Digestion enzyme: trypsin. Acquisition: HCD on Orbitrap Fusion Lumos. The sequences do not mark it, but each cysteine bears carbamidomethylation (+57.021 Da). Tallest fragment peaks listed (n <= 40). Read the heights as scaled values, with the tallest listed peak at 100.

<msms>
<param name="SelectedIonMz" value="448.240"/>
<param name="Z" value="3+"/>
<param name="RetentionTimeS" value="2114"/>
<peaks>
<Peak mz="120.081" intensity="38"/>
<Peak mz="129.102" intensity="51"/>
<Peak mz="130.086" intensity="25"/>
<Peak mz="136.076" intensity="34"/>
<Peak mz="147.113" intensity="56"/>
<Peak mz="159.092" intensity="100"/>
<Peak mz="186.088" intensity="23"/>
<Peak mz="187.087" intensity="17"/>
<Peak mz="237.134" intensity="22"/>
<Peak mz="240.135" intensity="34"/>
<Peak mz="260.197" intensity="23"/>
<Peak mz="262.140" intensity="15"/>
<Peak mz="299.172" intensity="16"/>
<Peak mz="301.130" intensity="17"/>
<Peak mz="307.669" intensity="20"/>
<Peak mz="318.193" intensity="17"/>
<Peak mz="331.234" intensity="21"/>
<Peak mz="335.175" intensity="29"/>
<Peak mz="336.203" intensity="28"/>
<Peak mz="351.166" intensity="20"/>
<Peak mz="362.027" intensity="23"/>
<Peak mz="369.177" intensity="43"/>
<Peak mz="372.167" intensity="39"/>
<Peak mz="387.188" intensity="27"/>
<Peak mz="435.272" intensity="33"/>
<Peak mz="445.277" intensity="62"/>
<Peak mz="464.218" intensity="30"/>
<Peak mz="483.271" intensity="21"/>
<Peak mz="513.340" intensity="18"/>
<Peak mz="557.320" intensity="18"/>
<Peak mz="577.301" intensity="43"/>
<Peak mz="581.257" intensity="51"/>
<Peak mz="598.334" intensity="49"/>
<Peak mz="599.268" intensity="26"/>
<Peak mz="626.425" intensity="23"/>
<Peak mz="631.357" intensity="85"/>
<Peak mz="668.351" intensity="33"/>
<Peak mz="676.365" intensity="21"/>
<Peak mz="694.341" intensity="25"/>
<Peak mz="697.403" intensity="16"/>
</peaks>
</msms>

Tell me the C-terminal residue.
K, lysine.

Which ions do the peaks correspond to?
m/z 129.102: y1-18
m/z 130.086: y1-17
m/z 147.113: y1
m/z 159.092: immonium W
m/z 186.088: int. NA
m/z 240.135: b2-18
m/z 260.197: y2
m/z 299.172: int. NAI
m/z 301.130: int. WN
m/z 307.669: y5-17^2+
m/z 331.234: y3
m/z 369.177: b3-18
m/z 372.167: int. WNA
m/z 387.188: b3
m/z 445.277: y4
m/z 581.257: b5-18
m/z 598.334: y10-18^2+
m/z 599.268: b5
m/z 631.357: y5
m/z 694.341: b6-18

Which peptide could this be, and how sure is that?
EKEPDIWNAIK
Probability: 0.99
Other possibilities: none
Likely interfering peptide: HVVFGQVIEGMK/3 at m/z 448.58, with b2 237.134, y3 335.175, b3 336.203, y4 464.218, b4 483.271, y5 577.301, b6 668.351